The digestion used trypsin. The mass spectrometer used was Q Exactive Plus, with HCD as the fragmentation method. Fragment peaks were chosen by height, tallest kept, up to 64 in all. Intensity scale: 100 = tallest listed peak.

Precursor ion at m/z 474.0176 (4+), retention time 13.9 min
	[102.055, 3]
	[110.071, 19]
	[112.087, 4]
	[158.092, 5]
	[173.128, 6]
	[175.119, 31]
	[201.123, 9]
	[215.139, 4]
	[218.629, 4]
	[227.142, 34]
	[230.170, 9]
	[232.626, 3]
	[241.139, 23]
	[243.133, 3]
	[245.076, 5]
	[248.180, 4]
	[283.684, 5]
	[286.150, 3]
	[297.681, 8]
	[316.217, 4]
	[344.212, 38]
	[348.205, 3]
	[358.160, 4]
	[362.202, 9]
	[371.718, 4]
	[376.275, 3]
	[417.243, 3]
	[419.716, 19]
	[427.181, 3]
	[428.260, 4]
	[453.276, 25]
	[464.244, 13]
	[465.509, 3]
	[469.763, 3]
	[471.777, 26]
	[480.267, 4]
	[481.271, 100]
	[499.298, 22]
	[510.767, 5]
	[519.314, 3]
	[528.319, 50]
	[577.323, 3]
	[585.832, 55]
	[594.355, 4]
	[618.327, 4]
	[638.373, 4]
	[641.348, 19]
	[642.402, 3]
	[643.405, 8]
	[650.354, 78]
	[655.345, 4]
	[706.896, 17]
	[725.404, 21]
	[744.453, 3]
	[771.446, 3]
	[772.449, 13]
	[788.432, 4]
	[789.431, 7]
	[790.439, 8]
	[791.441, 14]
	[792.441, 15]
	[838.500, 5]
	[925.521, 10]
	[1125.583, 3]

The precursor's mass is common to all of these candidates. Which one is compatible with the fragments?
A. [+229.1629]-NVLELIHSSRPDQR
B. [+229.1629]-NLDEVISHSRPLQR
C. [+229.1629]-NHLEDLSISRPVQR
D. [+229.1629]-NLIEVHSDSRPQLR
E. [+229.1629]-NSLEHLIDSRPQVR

C
Count the b and y ions that match: 2 for A, 2 for B, 16 for C, 2 for D and 4 for E.

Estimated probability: 99%
Annotated peaks: b2+ = 481.27; y11++ = 650.35; y10++ = 585.83; y9++ = 528.32; b1+ = 344.21; y1+ = 175.12; y8++ = 471.78; a2+ = 453.28; b2++ = 241.14; y4+ = 499.30; y6-NH3+ = 725.40; imm. H = 110.07; b5++ = 419.72; y11-H2O++ = 641.35; y12++ = 706.90; b2-NH3+ = 464.24; y8-NH3+ = 925.52; b4++ = 362.20; intact tag = 230.17; internal LS = 201.12; b3++ = 297.68; internal LS-CO = 173.13; y1-NH3+ = 158.09; internal ED = 245.08; b7-H2O++ = 510.77; internal LE-CO = 215.14; internal LED = 358.16; y7++ = 428.26; a1+ = 316.22; imm. R-NH3 = 112.09; y5-NH3+ = 638.37; b3+ = 594.36; y6++ = 371.72; precursor-NH3++++ = 469.76; y9-H2O++ = 519.31; internal LE = 243.13; y2-NH3+ = 286.15; b2-NH3++ = 232.63; b3-NH3+ = 577.32; imm. E = 102.06